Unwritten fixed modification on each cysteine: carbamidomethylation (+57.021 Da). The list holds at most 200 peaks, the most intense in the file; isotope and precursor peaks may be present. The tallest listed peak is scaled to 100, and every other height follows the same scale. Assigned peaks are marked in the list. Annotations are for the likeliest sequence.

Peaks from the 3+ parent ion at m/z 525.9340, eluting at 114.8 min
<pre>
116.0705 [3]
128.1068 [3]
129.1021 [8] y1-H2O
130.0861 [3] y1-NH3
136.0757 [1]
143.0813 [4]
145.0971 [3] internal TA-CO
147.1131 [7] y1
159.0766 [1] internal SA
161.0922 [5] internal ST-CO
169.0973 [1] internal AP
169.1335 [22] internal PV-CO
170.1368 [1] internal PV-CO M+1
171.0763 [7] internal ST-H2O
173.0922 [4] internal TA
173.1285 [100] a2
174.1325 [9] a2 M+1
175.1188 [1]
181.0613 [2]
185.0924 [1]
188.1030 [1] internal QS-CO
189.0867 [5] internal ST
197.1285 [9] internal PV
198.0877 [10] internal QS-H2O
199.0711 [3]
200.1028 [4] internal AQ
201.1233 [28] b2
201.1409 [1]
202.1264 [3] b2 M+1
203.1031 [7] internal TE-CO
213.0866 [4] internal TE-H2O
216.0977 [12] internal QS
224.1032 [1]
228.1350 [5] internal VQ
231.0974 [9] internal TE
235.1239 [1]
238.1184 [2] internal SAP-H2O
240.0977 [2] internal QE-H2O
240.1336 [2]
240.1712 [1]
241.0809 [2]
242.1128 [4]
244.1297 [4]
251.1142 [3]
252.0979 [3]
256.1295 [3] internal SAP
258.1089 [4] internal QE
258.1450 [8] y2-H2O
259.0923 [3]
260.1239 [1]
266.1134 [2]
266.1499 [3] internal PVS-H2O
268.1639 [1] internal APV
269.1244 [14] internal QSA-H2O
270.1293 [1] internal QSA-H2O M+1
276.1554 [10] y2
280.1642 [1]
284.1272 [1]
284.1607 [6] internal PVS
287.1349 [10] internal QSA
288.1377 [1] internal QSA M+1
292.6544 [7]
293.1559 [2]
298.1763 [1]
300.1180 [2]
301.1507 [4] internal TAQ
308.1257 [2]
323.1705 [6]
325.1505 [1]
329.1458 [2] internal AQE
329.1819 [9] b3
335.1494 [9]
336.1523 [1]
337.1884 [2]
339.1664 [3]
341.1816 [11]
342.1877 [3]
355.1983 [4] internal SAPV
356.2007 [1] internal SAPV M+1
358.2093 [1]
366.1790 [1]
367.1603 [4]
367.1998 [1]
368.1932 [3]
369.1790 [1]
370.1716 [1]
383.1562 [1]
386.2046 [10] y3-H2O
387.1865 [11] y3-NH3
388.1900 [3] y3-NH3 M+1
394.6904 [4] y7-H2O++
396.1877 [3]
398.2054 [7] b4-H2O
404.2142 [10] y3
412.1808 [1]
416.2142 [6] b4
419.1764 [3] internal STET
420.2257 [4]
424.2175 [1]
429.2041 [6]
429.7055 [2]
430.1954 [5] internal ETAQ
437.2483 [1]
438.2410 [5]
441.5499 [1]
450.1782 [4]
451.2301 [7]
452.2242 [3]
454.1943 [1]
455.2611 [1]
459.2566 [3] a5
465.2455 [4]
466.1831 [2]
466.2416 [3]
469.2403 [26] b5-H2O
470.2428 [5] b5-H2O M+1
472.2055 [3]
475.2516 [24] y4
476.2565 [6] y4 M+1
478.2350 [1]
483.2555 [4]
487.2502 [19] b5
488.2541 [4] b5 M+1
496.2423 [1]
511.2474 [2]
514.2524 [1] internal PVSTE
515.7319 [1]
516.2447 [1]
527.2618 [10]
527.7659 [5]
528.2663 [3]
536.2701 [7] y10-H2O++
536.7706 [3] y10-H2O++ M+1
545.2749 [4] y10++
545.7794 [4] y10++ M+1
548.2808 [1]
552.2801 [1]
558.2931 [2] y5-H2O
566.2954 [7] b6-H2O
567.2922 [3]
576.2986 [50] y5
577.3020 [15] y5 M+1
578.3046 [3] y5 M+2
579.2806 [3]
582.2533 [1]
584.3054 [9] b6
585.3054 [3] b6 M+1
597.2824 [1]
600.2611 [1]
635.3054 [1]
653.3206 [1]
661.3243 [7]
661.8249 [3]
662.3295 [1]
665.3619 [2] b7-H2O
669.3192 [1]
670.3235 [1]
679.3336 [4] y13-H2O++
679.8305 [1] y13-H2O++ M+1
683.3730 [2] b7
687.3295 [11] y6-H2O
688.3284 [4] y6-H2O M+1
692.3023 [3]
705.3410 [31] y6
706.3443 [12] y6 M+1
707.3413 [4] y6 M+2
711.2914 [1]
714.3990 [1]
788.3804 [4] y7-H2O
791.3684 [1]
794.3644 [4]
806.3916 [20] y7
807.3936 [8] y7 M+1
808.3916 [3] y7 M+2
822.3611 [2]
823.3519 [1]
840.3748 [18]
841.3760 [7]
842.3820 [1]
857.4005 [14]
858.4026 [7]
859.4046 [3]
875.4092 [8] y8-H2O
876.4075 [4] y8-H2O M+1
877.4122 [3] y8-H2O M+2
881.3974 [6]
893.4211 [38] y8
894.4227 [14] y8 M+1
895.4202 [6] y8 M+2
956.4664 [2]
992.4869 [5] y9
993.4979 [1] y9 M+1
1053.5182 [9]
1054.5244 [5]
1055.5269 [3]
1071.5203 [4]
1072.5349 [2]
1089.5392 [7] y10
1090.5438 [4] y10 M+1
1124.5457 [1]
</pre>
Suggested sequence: TVQSAPVSTETAQEK
Reliability: high, 99%
PTMs: none; Elemental formula: C65H110N18O27; Calculated mass: 1574.7788 Da; Share of listed intensity explained: 72%; Cleavages seen: 13 of 14; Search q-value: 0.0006; Order not fixed by the main ion series: T1-V2

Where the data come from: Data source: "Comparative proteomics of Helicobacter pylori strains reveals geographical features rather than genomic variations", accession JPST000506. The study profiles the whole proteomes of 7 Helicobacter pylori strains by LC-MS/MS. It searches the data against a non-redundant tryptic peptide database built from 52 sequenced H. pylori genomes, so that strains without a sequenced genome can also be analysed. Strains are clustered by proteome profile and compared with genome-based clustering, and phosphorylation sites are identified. Experimental condition: organism: Helicobacter pylori. Protein cleavage by trypsin.